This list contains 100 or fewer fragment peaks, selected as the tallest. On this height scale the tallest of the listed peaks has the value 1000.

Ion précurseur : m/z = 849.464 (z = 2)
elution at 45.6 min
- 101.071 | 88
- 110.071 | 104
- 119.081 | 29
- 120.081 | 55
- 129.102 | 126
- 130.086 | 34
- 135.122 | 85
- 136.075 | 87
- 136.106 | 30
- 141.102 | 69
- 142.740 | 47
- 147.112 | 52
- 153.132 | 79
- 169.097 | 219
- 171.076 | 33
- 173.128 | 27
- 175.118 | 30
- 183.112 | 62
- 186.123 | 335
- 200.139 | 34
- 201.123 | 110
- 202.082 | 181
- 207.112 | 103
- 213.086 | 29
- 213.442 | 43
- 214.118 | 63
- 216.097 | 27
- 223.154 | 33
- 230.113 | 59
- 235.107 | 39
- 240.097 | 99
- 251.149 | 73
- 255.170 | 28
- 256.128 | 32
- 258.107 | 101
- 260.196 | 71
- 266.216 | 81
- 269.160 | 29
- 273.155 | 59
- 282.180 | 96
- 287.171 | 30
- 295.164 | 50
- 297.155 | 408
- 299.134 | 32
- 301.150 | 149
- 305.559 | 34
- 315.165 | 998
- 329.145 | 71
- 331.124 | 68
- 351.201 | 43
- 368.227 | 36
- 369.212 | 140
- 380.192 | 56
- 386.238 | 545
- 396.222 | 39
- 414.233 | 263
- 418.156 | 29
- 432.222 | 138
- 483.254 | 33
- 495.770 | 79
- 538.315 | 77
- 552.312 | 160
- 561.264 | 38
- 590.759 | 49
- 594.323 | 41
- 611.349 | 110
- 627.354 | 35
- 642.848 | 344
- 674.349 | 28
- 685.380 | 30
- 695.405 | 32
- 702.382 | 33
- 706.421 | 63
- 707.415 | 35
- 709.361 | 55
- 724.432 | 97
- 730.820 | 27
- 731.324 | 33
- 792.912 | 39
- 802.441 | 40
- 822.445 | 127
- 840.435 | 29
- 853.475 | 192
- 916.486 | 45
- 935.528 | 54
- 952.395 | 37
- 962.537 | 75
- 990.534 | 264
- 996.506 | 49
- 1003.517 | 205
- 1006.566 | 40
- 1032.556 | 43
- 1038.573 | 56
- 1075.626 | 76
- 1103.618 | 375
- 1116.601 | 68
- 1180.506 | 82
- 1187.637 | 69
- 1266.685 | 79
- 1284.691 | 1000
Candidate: ISNVPAISNKLEHLY
Conf.: confident, 99%
Also possible: none
Modifications: none
Calculated mass: 1696.9148 Da
Share of listed intensity explained: 61%
Bonds covered: 13 of 14
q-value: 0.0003
Protein match: Prolargin (Prelp, Q9JK53)
Protein's organism: Mus musculus
Measured neutral mass: 1696.913 Da
Peptide ends: one end was not made by the enzyme
Residues whose order the peaks leave open: L14-Y15
Peak labels:
m/z 1284.691: y11
m/z 315.165: b3
m/z 386.238: a4
m/z 297.155: b3-H2O
m/z 642.848: y11++
m/z 186.123: int. NV-CO
m/z 414.233: b4
m/z 169.097: int. PA
m/z 1003.517: y8
m/z 202.082: int. SN
m/z 301.150: int. SNV
m/z 369.212: int. PAIS
m/z 432.222: y3
m/z 201.123: b2
m/z 611.349: int. PAISNK
m/z 110.071: imm. H
m/z 282.180: int. PAI
m/z 136.075: imm. Y
m/z 251.149: int. HL
m/z 1187.637: y10
m/z 141.102: int. PA-CO
m/z 1116.601: y9
m/z 214.118: int. NV
m/z 183.112: b2-H2O
m/z 380.192: int. LEH
m/z 295.164: y2
m/z 916.486: y7
m/z 594.323: y10++
m/z 802.441: y6
m/z 1006.566: b10-H2O
m/z 396.222: b4-H2O
m/z 792.912: y14++
m/z 561.264: y4
m/z 483.254: int. PAISN
m/z 702.382: b13++
m/z 223.154: int. HL-CO
m/z 695.405: b7
m/z 287.171: a3
m/z 674.349: y5
m/z 173.128: a2

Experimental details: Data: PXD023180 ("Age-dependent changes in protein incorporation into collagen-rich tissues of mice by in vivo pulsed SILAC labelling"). The sample is from Mus musculus. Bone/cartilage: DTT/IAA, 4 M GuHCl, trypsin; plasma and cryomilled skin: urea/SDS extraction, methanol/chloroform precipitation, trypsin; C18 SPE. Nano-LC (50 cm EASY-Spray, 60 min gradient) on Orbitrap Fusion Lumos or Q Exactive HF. Cleavage enzyme: trypsin. Precursors were fragmented using HCD.